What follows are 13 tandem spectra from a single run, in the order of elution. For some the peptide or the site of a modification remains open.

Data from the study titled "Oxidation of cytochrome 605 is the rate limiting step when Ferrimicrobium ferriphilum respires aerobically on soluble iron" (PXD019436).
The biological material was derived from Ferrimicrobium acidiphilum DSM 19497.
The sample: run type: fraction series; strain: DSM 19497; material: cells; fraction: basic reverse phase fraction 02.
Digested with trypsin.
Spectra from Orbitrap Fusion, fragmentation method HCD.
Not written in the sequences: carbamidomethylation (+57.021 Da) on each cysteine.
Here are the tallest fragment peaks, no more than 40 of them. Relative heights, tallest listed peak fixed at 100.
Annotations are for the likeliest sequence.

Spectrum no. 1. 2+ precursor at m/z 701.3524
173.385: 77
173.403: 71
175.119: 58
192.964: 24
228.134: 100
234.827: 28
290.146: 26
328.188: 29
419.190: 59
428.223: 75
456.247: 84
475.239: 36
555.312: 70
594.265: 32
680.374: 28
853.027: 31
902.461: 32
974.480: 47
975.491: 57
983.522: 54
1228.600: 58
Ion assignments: 175.12 -> y1, 290.15 -> y2, 419.19 -> y3, 974.48 -> y8, 428.22 -> b4, 983.52 -> b9, 328.19 -> internal DVL, 975.49 -> y8 isotope
Call: GRVDVLEVDEDR
Estimated probability: 90%
Protein's organism: Ferrimicrobium acidiphilum
Precursor neutral mass: 1400.690 Da

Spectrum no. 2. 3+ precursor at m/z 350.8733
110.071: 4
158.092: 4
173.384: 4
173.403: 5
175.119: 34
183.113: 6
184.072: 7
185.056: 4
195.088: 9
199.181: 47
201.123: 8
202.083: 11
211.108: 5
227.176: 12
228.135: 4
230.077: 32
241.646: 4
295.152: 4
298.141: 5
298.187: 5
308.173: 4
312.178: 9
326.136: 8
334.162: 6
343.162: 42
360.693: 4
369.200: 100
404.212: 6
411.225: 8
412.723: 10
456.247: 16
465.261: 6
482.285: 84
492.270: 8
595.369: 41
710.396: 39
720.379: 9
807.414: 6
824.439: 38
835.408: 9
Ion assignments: 175.12 -> y1, 312.18 -> y2, 369.20 -> y3, 482.29 -> y4, 241.65 -> y4^2, 595.37 -> y5, 298.19 -> y5^2, 710.40 -> y6, 824.44 -> y7, 412.72 -> y7^2, 227.18 -> b2, 456.25 -> b4, 158.09 -> y1-NH3, 295.15 -> y2-NH3, 465.26 -> y4-NH3, 807.41 -> y7-NH3, 404.21 -> y7-NH3^2, 199.18 -> a2, 195.09 -> internal GH, 202.08 -> internal ND-CO, 228.14 -> internal IN, 230.08 -> internal ND, 308.17 -> internal LGH, 343.16 -> internal IND, 110.07 -> imm(H)
Call: IINDLLGHR
Estimated probability: 99%
Protein's organism: Ferrimicrobium acidiphilum
Precursor neutral mass: 1049.598 Da

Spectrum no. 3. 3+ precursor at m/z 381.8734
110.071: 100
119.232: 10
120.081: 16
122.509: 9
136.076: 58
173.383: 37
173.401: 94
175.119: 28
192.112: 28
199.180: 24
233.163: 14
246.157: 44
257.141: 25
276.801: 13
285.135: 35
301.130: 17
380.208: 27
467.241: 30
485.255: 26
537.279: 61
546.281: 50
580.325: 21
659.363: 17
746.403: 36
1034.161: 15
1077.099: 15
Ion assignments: 175.12 -> y1, 246.16 -> y2, 192.11 -> y3^2, 546.28 -> y4, 659.36 -> y5, 746.40 -> y6, 285.14 -> b2, 485.26 -> b4, 380.21 -> b3-H2O, 467.24 -> b4-H2O, 580.33 -> b5-H2O, 257.14 -> a2, 301.13 -> internal YH, 110.07 -> imm(H), 120.08 -> imm(F), 136.08 -> imm(Y)
Call: HFLSLYHAR
Estimated probability: 99%
Protein's organism: Ferrimicrobium acidiphilum
Precursor neutral mass: 1142.598 Da

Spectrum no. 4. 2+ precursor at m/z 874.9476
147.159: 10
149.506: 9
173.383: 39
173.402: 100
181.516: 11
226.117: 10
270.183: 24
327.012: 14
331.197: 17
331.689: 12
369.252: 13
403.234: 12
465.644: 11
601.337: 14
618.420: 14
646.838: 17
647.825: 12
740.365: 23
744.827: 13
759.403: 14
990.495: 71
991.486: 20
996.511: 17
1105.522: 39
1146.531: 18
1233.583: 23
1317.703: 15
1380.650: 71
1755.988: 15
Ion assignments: 331.20 -> y3, 990.50 -> y9, 1105.52 -> y10, 1233.58 -> y11, 1380.65 -> y12, 740.37 -> y13^2, 270.18 -> b3, 369.25 -> b4, 759.40 -> b7, 403.23 -> internal GVVF
Call: IGVVFQDPM(ox)TSLNPSK
Estimated probability: 90%
Protein's organism: Ferrimicrobium acidiphilum
Precursor neutral mass: 1747.881 Da

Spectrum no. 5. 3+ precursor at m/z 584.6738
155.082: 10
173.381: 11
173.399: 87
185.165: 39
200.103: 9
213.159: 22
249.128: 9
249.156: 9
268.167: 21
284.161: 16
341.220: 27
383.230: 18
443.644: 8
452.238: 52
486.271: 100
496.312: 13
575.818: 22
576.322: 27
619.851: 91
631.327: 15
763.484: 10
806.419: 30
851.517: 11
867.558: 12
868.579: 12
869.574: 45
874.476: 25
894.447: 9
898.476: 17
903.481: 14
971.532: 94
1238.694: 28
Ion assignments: 341.22 -> y3, 874.48 -> y8, 971.53 -> y9, 486.27 -> y9^2, 1238.69 -> y12, 619.85 -> y12^2, 213.16 -> b2, 383.23 -> b4-H2O, 496.31 -> b5-H2O, 185.17 -> a2, 155.08 -> internal PG, 268.17 -> internal IPG, 631.33 -> internal PPDLAH
Call: VLTSIPGLPPDLAHPPK
Estimated probability: 90%
Protein's organism: Ferrimicrobium acidiphilum
Precursor neutral mass: 1751.000 Da

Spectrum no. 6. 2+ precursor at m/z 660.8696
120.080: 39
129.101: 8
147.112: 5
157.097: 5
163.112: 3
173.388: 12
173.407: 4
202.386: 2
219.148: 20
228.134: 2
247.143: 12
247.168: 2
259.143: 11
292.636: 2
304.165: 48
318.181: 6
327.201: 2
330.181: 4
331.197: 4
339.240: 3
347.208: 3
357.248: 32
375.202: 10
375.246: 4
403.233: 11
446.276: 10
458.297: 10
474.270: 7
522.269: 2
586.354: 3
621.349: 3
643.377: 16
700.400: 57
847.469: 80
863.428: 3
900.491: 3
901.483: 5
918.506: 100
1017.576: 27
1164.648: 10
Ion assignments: 147.11 -> y1, 357.25 -> y3, 458.30 -> y4, 586.35 -> y5, 643.38 -> y6, 700.40 -> y7, 847.47 -> y8, 918.51 -> y9, 1017.58 -> y10, 1164.65 -> y11, 157.10 -> b2, 304.17 -> b3, 403.23 -> b4, 474.27 -> b5, 863.43 -> b9, 339.24 -> y3-H2O, 900.49 -> y9-H2O, 901.48 -> y9-NH3, 129.10 -> a2, 446.28 -> a5, 219.15 -> internal VF-CO, 247.14 -> internal VF, 318.18 -> internal FVA, 375.20 -> internal VAFG, 120.08 -> imm(F)
Call: GVFVAFGGQTPLK
Estimated probability: 99%
Protein's organism: Ferrimicrobium acidiphilum
Precursor neutral mass: 1319.725 Da

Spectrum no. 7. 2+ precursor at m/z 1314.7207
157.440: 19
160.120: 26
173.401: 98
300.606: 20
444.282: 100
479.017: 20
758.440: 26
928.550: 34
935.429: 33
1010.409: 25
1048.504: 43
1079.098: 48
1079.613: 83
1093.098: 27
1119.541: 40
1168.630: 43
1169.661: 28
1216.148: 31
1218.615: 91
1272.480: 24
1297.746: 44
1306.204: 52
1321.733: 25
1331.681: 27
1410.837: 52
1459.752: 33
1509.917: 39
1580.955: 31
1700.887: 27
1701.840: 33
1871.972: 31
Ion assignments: 444.28 -> y4, 758.44 -> y7, 928.55 -> y9, 1297.75 -> y12, 1410.84 -> y13, 1509.92 -> y14, 1580.96 -> y15, 1079.10 -> y20^2, 935.43 -> b9, 1048.50 -> b10, 1119.54 -> b11, 1218.62 -> b12, 1331.68 -> b13, 1459.75 -> b14, 1700.89 -> b16, 1093.10 -> b21^2, 1306.20 -> p-NH3^2
Call: VVGTDPNHDIAVLQIQGLSNLPTVK
Estimated probability: 90%
Protein's organism: Ferrimicrobium acidiphilum
Precursor neutral mass: 2627.427 Da

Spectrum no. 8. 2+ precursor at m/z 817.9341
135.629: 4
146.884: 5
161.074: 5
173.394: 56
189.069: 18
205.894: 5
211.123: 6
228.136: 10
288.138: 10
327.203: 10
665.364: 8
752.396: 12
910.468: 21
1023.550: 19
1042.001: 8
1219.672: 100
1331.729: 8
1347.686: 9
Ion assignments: 752.40 -> y6, 910.47 -> y8, 1023.55 -> y9, 1219.67 -> y11, 189.07 -> b2, 288.14 -> b3, 665.36 -> y12-H2O^2, 161.07 -> a2, 228.14 -> internal VQ
Call: GMVQPVLSATFDLTR
Estimated probability: 90%
Protein's organism: Ferrimicrobium acidiphilum
Precursor neutral mass: 1633.854 Da

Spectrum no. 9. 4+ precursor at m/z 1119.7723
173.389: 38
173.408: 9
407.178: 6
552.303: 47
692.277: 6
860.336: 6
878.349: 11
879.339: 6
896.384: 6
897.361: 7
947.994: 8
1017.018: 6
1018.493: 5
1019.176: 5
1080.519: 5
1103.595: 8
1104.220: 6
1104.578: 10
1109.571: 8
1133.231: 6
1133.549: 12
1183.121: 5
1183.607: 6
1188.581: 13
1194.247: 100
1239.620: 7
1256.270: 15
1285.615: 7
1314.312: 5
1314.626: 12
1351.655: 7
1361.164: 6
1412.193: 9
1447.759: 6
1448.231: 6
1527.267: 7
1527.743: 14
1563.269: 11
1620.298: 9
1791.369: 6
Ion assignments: 1103.60 -> y9, 552.30 -> y9^2, 947.99 -> y16^2, 1109.57 -> y19^2, 1183.12 -> y20^2, 1239.62 -> y21^2, 1361.16 -> y23^2, 1527.27 -> y26^2, 1018.49 -> y26^3, 1194.25 -> y32^3, 1256.27 -> y33^3, 1314.31 -> y35^3, 692.28 -> b6-H2O, 878.35 -> b7-H2O, 879.34 -> b7-NH3, 407.18 -> internal FMQ
Call: EFMQSSWPSSANACATNELFSVHGTEYLIDPQSSYPLRR
Estimated probability: 90%
Protein's organism: Ferrimicrobium acidiphilum
Precursor neutral mass: 4475.060 Da

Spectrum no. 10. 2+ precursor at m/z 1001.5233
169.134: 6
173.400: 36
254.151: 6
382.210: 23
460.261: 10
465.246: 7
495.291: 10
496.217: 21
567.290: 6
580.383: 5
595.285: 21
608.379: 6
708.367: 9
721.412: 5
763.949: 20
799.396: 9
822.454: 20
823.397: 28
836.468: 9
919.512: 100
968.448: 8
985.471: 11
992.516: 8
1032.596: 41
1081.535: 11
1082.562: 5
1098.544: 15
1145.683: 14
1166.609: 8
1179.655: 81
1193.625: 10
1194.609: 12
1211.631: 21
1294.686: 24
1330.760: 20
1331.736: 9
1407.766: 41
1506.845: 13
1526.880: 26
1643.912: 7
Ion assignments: 836.47 -> y8, 1179.66 -> y11, 1294.69 -> y12, 1407.77 -> y13, 1506.85 -> y14, 1643.91 -> y15, 822.45 -> y15^2, 496.22 -> b5, 595.29 -> b6, 708.37 -> b7, 823.40 -> b8, 799.40 -> b16-H2O^2, 567.29 -> a6, 992.52 -> p-H2O^2, 465.25 -> internal HVLD
Call: DSGVHVLDPFVGTGSFIVR
Estimated probability: 90%
Precursor neutral mass: 2001.032 Da

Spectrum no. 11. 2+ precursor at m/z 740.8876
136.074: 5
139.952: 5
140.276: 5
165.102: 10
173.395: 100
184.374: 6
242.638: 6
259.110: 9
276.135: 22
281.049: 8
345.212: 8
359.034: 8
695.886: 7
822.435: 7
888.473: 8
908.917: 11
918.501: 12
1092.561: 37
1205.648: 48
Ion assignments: 345.21 -> y3, 888.47 -> y8, 1092.56 -> y10, 1205.65 -> y11, 276.14 -> b2, 259.11 -> b2-NH3
Call: FQLGFDILSDPTK
Estimated probability: 90%
Protein's organism: Ferrimicrobium acidiphilum
Precursor neutral mass: 1479.761 Da

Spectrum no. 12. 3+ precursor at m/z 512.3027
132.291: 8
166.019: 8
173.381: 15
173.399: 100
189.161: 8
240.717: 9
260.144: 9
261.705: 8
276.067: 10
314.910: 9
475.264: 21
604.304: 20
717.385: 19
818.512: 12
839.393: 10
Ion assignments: 475.26 -> y5, 604.30 -> y6, 717.39 -> y7, 818.51 -> b9
Call: GGPLPAVLLLESGGVR
Estimated probability: 60%
Precursor neutral mass: 1533.886 Da

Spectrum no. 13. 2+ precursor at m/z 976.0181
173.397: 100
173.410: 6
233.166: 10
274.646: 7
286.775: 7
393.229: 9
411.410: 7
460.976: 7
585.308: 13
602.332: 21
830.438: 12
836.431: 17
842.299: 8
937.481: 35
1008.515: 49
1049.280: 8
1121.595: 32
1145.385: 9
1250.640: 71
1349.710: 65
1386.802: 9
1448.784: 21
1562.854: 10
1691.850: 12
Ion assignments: 393.23 -> y3, 836.43 -> y8, 937.48 -> y9, 1008.52 -> y10, 1121.60 -> y11, 1250.64 -> y12, 1349.71 -> y13, 1448.78 -> y14, 602.33 -> b6, 830.44 -> b8, 585.31 -> b6-NH3, 233.17 -> a2
Call: FIAGNVVEIATAESGVFAR
Estimated probability: 90%
Protein's organism: Ferrimicrobium acidiphilum
Precursor neutral mass: 1950.022 Da